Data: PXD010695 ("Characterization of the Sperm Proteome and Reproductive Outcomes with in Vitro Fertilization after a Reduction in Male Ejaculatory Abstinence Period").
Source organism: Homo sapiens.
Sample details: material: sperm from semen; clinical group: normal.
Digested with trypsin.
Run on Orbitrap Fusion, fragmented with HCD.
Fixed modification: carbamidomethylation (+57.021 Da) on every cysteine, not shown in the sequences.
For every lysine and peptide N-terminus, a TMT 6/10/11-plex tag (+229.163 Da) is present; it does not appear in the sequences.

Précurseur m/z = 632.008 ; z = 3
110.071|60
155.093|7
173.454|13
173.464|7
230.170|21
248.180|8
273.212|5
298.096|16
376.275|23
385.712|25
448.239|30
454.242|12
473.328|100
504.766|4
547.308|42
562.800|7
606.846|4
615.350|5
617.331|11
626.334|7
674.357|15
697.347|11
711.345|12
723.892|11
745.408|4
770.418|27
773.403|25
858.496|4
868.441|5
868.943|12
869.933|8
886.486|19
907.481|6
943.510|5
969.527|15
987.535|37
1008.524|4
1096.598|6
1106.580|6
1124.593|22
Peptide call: W(+31.99)VPEITHHCPK [90%]
Modified residues: dioxidation on W1
Elemental formula: C80[13C]8H134N20[15N]2O22S
Calculated mass: 1892.9973 Da
Organism: Homo sapiens
Observed mass: 1893.002 Da
Order not fixed by the main ion series: P3-E4, H8-C9
Labelled peaks: H immonium (110.07), whole tag (230.17), HC internal (298.10), y(1) (376.28), y(4)^2 (385.71), b(1) (448.24), y(5)^2 (454.24), y(2) (473.33), y(6)^2 (504.77), b(2) (547.31), b(7)^2 (562.80), y(3)-H2O (615.35), precursor-NH3^3 (626.33), y(9)^2 (674.36), b(9)^2 (711.35), y(10)^2 (723.89), a(4) (745.41), y(4) (770.42), b(4) (773.40), a(5) (858.50), b(5) (886.49), y(5) (907.48), b(6)-H2O (969.53), b(6) (987.54), y(6) (1008.52), a(7) (1096.60), b(7)-H2O (1106.58), b(7) (1124.59)